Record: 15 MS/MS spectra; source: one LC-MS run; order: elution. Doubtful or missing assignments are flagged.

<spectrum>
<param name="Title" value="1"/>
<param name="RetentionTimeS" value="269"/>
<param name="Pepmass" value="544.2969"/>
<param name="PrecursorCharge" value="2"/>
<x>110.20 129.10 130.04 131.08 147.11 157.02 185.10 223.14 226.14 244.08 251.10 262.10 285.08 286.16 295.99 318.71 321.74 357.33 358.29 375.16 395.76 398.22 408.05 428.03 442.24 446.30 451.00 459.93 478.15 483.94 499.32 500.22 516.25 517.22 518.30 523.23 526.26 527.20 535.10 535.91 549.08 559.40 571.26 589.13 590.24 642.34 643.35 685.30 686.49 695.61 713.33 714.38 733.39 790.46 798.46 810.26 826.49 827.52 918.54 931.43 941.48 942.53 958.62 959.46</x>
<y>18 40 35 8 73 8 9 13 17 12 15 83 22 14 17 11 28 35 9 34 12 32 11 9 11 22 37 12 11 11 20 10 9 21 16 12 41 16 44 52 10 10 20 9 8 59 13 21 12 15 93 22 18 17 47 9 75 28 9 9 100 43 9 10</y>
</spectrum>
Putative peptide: RSNAAAAALDK
Assignment confidence: 99%
Fragment matches: 129.10 a1 or y1-H2O; 147.11 y1; 226.14 b2-H2O; 244.08 b2 or y2-H2O; 262.10 y2; 357.33 b8^2+; 375.16 y3; 446.30 y4; 499.32 y5-H2O; 517.22 y5; 535.10 prec-H2O^2+; 571.26 b6; 642.34 b7; 643.35 b7 isotope; 713.33 b8; 714.38 b8 isotope; 826.49 b9; 827.52 b9 isotope; 931.43 y10; 941.48 b10; 942.53 b10 isotope

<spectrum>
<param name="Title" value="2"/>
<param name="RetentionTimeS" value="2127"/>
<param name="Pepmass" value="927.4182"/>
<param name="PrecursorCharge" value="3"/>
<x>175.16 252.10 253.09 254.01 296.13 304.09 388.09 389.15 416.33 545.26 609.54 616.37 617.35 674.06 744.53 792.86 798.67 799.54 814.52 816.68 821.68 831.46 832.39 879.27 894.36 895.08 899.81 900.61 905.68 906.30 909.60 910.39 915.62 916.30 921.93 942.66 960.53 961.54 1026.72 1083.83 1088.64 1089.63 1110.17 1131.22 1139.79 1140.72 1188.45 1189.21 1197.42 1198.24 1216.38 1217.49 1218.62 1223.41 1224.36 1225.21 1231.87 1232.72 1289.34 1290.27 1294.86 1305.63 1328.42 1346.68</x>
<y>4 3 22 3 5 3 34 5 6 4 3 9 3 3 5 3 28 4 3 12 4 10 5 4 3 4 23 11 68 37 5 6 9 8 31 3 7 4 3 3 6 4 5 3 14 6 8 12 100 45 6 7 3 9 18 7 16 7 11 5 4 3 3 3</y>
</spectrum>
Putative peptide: HDC[+31.9898]DLLREQYEEEQESKAELQR
Assignment confidence: 40%
Fragment matches: 175.16 y1; 252.10 b4^2+; 253.09 b2; 388.09 b3; 389.15 b3 isotope; 545.26 y4; 616.37 y5; 617.35 y5 isotope; 744.53 y6; 798.67 y19^3+; 814.52 y7-NH3; 831.46 y7; 832.39 y7 isotope; 960.53 y8; 961.54 y8 isotope; 1026.72 y16^2+; 1088.64 y9; 1089.63 y9 isotope; 1139.79 y18^2+; 1197.42 y19^2+; 1217.49 y10; 1218.62 y10 isotope; 1305.63 b10; 1346.68 y11

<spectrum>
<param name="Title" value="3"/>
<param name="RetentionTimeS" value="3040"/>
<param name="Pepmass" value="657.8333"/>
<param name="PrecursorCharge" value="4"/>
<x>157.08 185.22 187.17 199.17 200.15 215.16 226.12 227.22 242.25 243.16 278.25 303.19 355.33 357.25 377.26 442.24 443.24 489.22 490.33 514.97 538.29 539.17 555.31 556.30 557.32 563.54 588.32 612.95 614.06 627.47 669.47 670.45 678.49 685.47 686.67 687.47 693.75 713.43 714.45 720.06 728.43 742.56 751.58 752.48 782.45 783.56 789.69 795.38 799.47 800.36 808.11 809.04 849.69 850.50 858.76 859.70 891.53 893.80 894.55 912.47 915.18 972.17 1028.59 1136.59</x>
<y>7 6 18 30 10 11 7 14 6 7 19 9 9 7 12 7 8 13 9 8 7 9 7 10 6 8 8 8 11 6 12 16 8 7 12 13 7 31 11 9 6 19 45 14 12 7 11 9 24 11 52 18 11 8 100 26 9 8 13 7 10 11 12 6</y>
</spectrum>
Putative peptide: LLQNSENITIENTEHYTHLVMK as its M+1 isotope
Assignment confidence: 85%
Fragment matches: 199.17 a2; 227.22 b2; 278.25 y2; 355.33 b3; 377.26 y3; 490.33 y4; 514.97 y8^2+; 538.29 b5-H2O; 556.30 b5; 627.47 y5; 713.43 b18^3+; 728.43 y6; 742.56 y12-H2O^2+; 751.58 y12^2+; 782.45 b7-NH3; 783.56 b7-NH3 isotope; 799.47 b7; 800.36 b7 isotope; 808.11 y13^2+; 858.76 y14^2+; 891.53 y7; 894.55 b8-H2O; 912.47 b8; 915.18 y15^2+; 972.17 y16^2+; 1028.59 y8

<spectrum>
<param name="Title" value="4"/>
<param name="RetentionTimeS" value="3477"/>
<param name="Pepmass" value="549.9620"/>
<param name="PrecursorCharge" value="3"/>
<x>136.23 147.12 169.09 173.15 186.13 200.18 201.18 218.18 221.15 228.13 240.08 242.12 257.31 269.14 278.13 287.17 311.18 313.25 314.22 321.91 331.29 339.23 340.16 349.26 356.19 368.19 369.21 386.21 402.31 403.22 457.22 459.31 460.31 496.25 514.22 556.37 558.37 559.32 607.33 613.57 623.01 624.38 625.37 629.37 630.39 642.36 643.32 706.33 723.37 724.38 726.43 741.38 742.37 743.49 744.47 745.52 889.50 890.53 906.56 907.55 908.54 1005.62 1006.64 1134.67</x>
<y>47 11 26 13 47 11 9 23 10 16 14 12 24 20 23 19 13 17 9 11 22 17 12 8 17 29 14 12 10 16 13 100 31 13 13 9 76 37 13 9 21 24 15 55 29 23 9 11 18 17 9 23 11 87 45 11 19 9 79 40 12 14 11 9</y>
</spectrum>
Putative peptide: GQTVQQVYN[Deamidated]AVGALAK
Assignment confidence: 90%
Fragment matches: 136.23 imm Y; 147.12 y1; 169.09 b2-NH3; 186.13 b2; 200.18 y2-H2O; 218.18 y2; 269.14 b3-H2O; 287.17 b3; 313.25 y3-H2O; 331.29 y3; 368.19 b4-H2O; 386.21 b4; 402.31 y4; 459.31 y5; 460.31 y5 isotope; 496.25 b5-H2O; 514.22 b5; 558.37 y6; 559.32 y6 isotope; 629.37 y7; 630.39 y7 isotope; 642.36 b6; 643.32 b6 isotope; 723.37 b7-H2O; 741.38 b7; 742.37 b7 isotope; 1134.67 y11

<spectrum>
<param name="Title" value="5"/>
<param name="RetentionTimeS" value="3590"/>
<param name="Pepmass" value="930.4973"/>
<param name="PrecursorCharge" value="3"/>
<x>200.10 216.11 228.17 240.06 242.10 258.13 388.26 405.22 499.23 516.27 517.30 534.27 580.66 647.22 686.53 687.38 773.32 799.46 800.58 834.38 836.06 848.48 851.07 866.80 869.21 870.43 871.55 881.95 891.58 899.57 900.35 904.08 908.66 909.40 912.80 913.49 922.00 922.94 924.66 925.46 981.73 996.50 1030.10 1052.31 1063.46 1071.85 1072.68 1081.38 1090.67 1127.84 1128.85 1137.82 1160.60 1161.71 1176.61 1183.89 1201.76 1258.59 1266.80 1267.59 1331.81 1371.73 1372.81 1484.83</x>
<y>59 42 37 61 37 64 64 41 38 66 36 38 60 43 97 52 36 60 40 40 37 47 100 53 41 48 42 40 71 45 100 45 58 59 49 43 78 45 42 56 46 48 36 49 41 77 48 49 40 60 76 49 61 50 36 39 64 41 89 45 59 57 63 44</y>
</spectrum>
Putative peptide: KEFEISNLQSKIEDEQALGIQLQK as its M+1 isotope
Assignment confidence: 85%
Fragment matches: 258.13 b2; 388.26 y3; 405.22 b3; 516.27 y4; 534.27 b4; 686.53 y12^2+ or y6; 799.46 y7; 800.58 y7 isotope; 848.48 b7; 870.43 y8; 1052.31 b18^2+; 1071.85 y19^2+; 1176.61 b10; 1371.73 y12; 1484.83 y13

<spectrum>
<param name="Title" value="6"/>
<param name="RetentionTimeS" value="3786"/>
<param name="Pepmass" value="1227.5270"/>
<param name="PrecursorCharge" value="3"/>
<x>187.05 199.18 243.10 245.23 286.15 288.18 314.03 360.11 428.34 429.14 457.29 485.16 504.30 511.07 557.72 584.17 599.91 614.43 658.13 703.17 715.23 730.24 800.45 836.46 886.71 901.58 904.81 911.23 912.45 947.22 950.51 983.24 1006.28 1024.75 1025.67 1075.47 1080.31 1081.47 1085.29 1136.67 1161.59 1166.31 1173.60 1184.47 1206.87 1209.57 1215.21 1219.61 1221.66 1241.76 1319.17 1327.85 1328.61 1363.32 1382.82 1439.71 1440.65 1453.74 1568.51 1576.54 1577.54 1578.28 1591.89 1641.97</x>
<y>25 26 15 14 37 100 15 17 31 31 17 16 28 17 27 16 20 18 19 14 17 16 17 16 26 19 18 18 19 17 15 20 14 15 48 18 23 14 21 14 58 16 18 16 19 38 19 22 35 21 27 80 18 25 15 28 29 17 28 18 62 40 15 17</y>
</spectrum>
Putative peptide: EGVIEPDTDAPQEMGDENAEITEEMMDQANDKK as its M+1 isotope
Assignment confidence: 55%
Not ruled out: EGVIEPDTDAPQEMGDEN[Deamidated]AEITEEMMDQANDKK [20%]
Fragment matches, taking the likeliest candidate: 187.05 b2; 286.15 b3; 288.18 y5^2+; 504.30 y4; 800.45 y7-H2O; 947.22 y25^3+; 1075.47 y19-H2O^2+; 1184.47 y32^3+; 1209.57 y10; 1439.71 y12; 1440.65 y12 isotope; 1576.54 y28^2+

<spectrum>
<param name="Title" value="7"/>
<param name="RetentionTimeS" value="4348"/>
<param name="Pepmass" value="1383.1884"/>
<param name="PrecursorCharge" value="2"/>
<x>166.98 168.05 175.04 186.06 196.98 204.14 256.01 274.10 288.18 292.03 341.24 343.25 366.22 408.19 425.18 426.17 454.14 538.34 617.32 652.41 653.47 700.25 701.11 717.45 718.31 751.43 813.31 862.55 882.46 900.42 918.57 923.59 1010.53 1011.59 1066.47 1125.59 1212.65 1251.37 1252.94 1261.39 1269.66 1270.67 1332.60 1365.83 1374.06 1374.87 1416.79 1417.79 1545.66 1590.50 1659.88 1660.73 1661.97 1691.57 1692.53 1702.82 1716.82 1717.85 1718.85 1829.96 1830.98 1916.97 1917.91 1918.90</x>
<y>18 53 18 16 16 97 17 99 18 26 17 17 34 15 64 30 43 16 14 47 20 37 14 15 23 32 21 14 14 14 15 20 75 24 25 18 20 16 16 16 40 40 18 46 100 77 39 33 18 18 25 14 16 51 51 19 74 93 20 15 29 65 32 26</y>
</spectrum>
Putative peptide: QDGGLYTLSLGNEFGSDSATVNIHIR as its M+1 isotope
Assignment confidence: 95%
Fragment matches: 175.04 y1; 288.18 y2; 341.24 b4-NH3; 408.19 y3-NH3; 425.18 y3; 454.14 b5-NH3; 538.34 y4; 617.32 b6-NH3; 652.41 y5; 653.47 y5 isotope; 717.45 b7-H2O; 718.31 b7-NH3; 751.43 y6; 918.57 b9-NH3; 923.59 y8; 1010.53 y9; 1011.59 y9 isotope; 1125.59 y10; 1212.65 y11; 1261.39 y24^2+; 1269.66 y12; 1270.67 y12 isotope; 1374.06 prec-H2O^2+; 1416.79 y13; 1417.79 y13 isotope; 1545.66 y14; 1659.88 y15; 1660.73 y15 isotope; 1716.82 y16; 1717.85 y16 isotope; 1829.96 y17; 1916.97 y18; 1917.91 y18 isotope

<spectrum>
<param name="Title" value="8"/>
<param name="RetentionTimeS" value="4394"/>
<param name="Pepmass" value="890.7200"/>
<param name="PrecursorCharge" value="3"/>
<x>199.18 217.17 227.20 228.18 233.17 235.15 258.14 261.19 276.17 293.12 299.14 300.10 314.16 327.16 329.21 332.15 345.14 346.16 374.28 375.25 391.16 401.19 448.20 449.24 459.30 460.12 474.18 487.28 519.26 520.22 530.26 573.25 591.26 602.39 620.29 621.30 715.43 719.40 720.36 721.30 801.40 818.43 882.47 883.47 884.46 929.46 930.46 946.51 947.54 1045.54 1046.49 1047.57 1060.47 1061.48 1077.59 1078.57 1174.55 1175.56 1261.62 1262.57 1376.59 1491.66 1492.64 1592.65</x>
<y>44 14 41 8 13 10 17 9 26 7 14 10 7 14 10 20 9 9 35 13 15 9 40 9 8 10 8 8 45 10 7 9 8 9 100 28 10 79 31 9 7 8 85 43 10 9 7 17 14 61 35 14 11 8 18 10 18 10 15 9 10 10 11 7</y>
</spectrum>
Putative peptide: ILFINNCQ[+0.9840]MTDDSEYYVTAGDEK
Assignment confidence: 50%
Not ruled out: ILFINNCQMTDDSEYYVTAGDEK as its M+1 isotope [15%]; ILFIN[+0.9840]NCQMTDDSEYYVTAGDEK [10%]; ILFINN[+0.9840]CQMTDDSEYYVTAGDEK [5%]
Fragment matches, taking the likeliest candidate: 199.18 a2; 227.20 b2; 258.14 y2-H2O; 276.17 y2; 374.28 b3; 391.16 y3; 448.20 y4; 449.24 y4 isotope; 459.30 a4; 487.28 b4; 519.26 y5; 520.22 y5 isotope; 602.39 y6-H2O; 620.29 y6; 621.30 y6 isotope; 715.43 b6; 719.40 y7; 720.36 y7 isotope; 801.40 b7-NH3; 818.43 b7; 882.47 y8; 883.47 y8 isotope; 929.46 b8-H2O; 1045.54 y9; 1046.49 y9 isotope; 1060.47 b9-H2O; 1174.55 y10; 1175.56 y10 isotope; 1261.62 y11; 1376.59 y12; 1491.66 y13; 1492.64 y13 isotope; 1592.65 y14

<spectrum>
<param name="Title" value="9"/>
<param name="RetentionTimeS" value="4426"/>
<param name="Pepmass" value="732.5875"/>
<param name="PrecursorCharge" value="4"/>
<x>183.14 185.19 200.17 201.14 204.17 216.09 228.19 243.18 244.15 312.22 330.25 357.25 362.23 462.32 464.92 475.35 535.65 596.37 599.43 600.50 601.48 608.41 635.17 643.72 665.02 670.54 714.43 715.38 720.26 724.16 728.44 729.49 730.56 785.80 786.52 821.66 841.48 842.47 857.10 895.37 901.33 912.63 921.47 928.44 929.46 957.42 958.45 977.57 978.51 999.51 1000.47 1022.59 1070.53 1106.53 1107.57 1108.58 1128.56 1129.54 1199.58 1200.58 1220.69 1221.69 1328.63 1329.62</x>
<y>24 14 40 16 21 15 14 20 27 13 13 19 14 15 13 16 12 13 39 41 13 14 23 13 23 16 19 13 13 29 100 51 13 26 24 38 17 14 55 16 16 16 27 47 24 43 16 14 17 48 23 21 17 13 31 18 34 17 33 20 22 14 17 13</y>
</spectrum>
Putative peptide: QLEAEKM[Oxidation]ELQ[Ammonia-loss]SALEEAEASLEHEEGK
Assignment confidence: 35%
Fragment matches: 204.17 y2; 462.32 y4; 464.92 y8^2+; 599.43 y5; 600.50 b10^2+ or y11^2+; 665.02 y12^2+; 785.80 y14^2+; 821.66 y15^2+; 841.48 y7; 928.44 y8; 929.46 y8 isotope; 957.42 b8-H2O; 999.51 y9; 1070.53 b9-H2O; 1128.56 y10; 1129.54 y10 isotope; 1199.58 y11 or b10; 1328.63 y12; 1329.62 y12 isotope

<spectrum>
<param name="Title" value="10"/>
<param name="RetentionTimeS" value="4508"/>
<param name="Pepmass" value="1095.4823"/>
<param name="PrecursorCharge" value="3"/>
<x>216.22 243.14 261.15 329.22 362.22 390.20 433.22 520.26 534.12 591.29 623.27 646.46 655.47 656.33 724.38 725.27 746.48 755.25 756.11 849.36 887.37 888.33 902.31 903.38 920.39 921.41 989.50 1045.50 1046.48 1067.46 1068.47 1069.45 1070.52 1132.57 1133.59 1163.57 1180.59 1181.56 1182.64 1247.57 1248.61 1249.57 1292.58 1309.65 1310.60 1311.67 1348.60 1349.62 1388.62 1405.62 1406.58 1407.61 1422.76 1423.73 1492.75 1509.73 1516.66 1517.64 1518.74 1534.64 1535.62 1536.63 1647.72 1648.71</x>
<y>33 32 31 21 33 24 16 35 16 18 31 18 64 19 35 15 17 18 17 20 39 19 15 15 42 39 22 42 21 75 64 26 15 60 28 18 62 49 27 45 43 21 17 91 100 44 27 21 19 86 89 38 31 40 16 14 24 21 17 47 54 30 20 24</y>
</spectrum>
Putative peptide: FSFHDNTAFLEISQLEGTDSGTYTCSATNK
Assignment confidence: 90%
Fragment matches: 243.14 y2-H2O; 261.15 y2; 362.22 y3; 433.22 y4; 520.26 y5; 534.12 b9^2+; 623.27 y6; 655.47 b11^2+; 724.38 y7; 725.27 y7 isotope; 755.25 b13^2+; 849.36 b7; 887.37 y8; 903.38 b8-NH3; 920.39 b8; 1045.50 y10; 1046.48 y10 isotope; 1067.46 b9; 1068.47 b9 isotope; 1132.57 y11; 1133.59 y11 isotope; 1163.57 b10-NH3; 1180.59 b10; 1181.56 b10 isotope; 1247.57 y12; 1248.61 y12 isotope; 1292.58 b11-NH3; 1309.65 b11; 1348.60 y13; 1349.62 y13 isotope; 1388.62 y14-NH3; 1405.62 y14; 1406.58 y14 isotope; 1422.76 b12; 1492.75 b13-NH3; 1509.73 b13; 1516.66 y15-H2O or y28-H2O^2+; 1534.64 y15; 1535.62 y15 isotope; 1647.72 y16; 1648.71 y16 isotope

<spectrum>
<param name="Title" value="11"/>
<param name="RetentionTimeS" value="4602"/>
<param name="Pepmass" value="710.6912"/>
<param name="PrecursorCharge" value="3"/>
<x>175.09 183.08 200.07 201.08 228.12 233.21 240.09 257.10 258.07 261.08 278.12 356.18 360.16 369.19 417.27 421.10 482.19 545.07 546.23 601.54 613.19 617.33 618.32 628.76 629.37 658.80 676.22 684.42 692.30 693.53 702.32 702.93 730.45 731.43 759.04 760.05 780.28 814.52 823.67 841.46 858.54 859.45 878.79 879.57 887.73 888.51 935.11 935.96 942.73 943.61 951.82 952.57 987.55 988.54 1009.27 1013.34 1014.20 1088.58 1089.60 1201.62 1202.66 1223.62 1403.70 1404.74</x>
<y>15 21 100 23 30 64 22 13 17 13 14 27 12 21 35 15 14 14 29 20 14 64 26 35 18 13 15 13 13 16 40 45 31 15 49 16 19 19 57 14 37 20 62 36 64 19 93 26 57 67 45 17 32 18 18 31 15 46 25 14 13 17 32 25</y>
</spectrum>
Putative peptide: NLQQ[Deamidated]EISDLTEQIAEGGKR
Assignment confidence: 65%
Not ruled out: NLQQEISDLTEQIAEGGKR as its M+1 isotope [20%]
Fragment matches, taking the likeliest candidate: 175.09 y1; 200.07 a2; 228.12 b2; 356.18 b3; 360.16 y3; 417.27 y4; 545.07 y10^2+; 546.23 y5; 601.54 y11^2+; 617.33 y6; 618.32 y6 isotope; 658.80 y12^2+; 693.53 y13-H2O^2+; 702.32 y13^2+; 730.45 y7; 731.43 y7 isotope; 759.04 y14^2+; 814.52 b7 or y15-H2O^2+; 823.67 y15^2+; 841.46 y8-NH3; 858.54 y8; 859.45 y8 isotope; 887.73 y16^2+; 951.82 y17^2+; 987.55 y9; 988.54 y9 isotope; 1088.58 y10; 1089.60 y10 isotope; 1201.62 y11; 1202.66 y11 isotope; 1403.70 y13; 1404.74 y13 isotope

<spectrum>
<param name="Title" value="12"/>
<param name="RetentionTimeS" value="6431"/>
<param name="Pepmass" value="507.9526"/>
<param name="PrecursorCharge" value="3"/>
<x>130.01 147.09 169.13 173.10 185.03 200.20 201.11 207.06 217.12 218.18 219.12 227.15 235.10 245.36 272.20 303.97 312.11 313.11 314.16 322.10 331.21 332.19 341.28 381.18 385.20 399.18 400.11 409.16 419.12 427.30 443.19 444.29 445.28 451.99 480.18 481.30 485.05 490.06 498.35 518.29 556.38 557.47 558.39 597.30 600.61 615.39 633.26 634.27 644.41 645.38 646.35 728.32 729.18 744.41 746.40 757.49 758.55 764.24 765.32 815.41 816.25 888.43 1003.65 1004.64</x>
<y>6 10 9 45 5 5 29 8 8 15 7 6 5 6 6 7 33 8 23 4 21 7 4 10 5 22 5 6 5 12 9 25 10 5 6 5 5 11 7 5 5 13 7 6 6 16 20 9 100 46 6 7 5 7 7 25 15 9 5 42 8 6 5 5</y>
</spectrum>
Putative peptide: FSSPVDMLSILLAK as its M+1 isotope
Assignment confidence: 99%
Fragment matches: 147.09 y1; 200.20 y2-H2O; 201.11 y2-NH3; 207.06 a2; 217.12 b2-H2O; 218.18 y2; 235.10 b2; 314.16 y3-NH3; 322.10 b3; 331.21 y3; 419.12 b4; 427.30 y4-NH3; 444.29 y4; 445.28 y4 isotope; 518.29 b5; 557.47 y5; 633.26 b6; 634.27 b6 isotope; 644.41 y6; 645.38 y6 isotope; 757.49 y7; 758.55 y7 isotope; 764.24 b7; 765.32 b7 isotope; 1003.65 y9

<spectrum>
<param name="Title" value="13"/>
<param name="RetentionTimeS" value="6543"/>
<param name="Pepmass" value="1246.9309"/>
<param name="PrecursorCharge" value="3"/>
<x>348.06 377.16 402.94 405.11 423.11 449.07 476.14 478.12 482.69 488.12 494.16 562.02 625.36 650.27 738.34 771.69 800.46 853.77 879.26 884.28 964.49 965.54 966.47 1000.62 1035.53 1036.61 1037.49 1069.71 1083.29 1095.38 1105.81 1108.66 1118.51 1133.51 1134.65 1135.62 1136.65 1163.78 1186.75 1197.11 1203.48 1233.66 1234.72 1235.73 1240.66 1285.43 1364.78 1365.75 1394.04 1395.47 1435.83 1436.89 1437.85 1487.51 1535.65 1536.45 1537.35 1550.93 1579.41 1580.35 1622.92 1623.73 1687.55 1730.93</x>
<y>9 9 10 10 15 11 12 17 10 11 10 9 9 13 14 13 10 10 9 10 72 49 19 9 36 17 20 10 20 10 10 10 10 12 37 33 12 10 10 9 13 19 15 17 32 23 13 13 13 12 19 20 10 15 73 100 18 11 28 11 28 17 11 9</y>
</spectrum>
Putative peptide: DSYGASSPWCDYQLRPN[+0.9840]FTIAMVVAPELFTTEK as its M+1 isotope
Assignment confidence: 80%
Not ruled out: DSYGASSPWCDYQ[+0.9840]LRPNFTIAMVVAPELFTTEK as its M+1 isotope [10%]
Fragment matches, taking the likeliest candidate: 348.06 b3-H2O; 377.16 y3; 405.11 b4-H2O; 423.11 b4; 476.14 b5-H2O or b9^2+; 478.12 y4; 494.16 b5; 625.36 y5; 650.27 b7-H2O; 738.34 y6; 964.49 y8; 965.54 y8 isotope; 1035.53 y9; 1036.61 y9 isotope; 1083.29 y19^2+; 1095.38 b19^2+; 1134.65 y10; 1135.62 y10 isotope; 1233.66 y11; 1234.72 y11 isotope; 1240.66 prec-H2O^3+; 1285.43 y22^2+; 1364.78 y12; 1365.75 y12 isotope; 1394.04 y24^2+; 1435.83 y13; 1487.51 y25^2+; 1535.65 y26^2+; 1579.41 y27^2+; 1622.92 y28^2+

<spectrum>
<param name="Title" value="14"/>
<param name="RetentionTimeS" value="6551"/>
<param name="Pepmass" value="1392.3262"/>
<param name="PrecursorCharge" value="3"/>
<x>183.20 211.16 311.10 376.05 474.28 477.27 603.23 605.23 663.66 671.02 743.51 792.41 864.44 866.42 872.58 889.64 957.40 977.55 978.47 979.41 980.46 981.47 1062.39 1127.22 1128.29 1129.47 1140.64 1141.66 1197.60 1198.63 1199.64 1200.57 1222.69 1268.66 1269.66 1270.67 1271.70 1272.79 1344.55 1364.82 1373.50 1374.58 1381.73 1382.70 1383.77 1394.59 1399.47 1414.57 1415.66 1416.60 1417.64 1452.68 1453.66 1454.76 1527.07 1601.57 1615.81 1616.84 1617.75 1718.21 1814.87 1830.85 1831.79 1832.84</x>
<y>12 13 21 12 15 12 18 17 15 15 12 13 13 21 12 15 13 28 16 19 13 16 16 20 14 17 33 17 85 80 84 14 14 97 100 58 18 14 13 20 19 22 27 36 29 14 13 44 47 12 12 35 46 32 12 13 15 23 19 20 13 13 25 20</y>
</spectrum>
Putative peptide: NPVYEDFDFSEAPM[+15.9949]FTQPLVNTYAIAGYN[+0.9840]ATLNCSVR
Assignment confidence: 25%
Not ruled out: NPVYEDFDFSEAPM[+15.9949]FTQPLVNTYAIAGYNATLN[+0.9840]CSVR [20%]; NPVYEDFDFSEAPM[+15.9949]FTQPLVNTYAIAGYNATLNCSVR as its M+1 isotope [20%]; NPVYEDFDFSEAP[+15.9949]MFTQPLVNTYAIAGYNATLNCSVR as its M+1 isotope [10%]
Fragment matches, taking the likeliest candidate: 311.10 b3; 474.28 b4; 603.23 b5; 792.41 y7; 1197.60 b10-NH3; 1269.66 y12; 1270.67 y12 isotope; 1364.82 y13-H2O; 1382.70 y13; 1383.77 y13 isotope; 1414.57 b12; 1415.66 b12 isotope; 1453.66 y14; 1454.76 y14 isotope; 1616.84 y15; 1617.75 y15 isotope; 1814.87 y17-NH3; 1831.79 y17; 1832.84 y17 isotope

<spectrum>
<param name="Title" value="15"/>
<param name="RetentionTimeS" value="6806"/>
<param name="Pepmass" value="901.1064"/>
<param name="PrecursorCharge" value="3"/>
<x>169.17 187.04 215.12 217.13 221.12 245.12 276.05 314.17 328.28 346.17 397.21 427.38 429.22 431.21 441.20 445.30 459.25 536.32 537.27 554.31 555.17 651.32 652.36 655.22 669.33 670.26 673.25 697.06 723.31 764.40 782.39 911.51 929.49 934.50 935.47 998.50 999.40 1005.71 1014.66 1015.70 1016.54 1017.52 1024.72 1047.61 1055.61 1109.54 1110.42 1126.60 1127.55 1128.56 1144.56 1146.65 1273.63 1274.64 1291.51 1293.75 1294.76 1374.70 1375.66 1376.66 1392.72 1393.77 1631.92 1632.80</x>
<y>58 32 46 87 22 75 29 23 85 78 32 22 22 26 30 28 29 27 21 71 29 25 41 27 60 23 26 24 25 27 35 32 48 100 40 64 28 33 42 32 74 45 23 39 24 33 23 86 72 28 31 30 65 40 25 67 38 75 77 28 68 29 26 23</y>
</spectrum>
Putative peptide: IMTLVDPN[Ammonia-loss]GQGTVTFQSFIDFMTR
Assignment confidence: 35%
Not ruled out: IMTLVDPNGQ[Ammonia-loss]GTVTFQSFIDFMTR [25%]; IMTLVDPNGQGTVTFQ[Ammonia-loss]SFIDFMTR [10%]
Fragment matches, taking the likeliest candidate: 217.13 a2; 245.12 b2; 276.05 y2; 346.17 b3; 459.25 b4; 536.32 y4-H2O; 554.31 y4; 555.17 y4 isotope; 651.32 y5-H2O; 655.22 b13^2+; 669.33 y5; 670.26 y5 isotope; 673.25 b6; 697.06 y11^2+ or b14-H2O^2+; 764.40 y6-H2O; 782.39 y6; 929.49 y7; 1016.54 y8; 1017.52 y8 isotope; 1109.54 b11; 1110.42 b11 isotope; 1144.56 y9; 1291.51 y10; 1392.72 y11; 1393.77 y11 isotope

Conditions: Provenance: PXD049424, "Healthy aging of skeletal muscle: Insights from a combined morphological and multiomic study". organism=Homo sapiens. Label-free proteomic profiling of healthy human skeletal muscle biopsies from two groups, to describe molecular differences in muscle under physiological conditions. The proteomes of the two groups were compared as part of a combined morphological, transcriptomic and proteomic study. Conditions of this sample: material: skeletal muscle biopsy; clinical group: healthy (no neuromuscular disorder); extract: whole tissue protein lysate, tryptic digest. Proteolysis: trypsin. Instrument = Orbitrap Fusion Lumos; fragmentation = HCD. Fragments were measured at unit resolution, so match them within 0.5 m/z.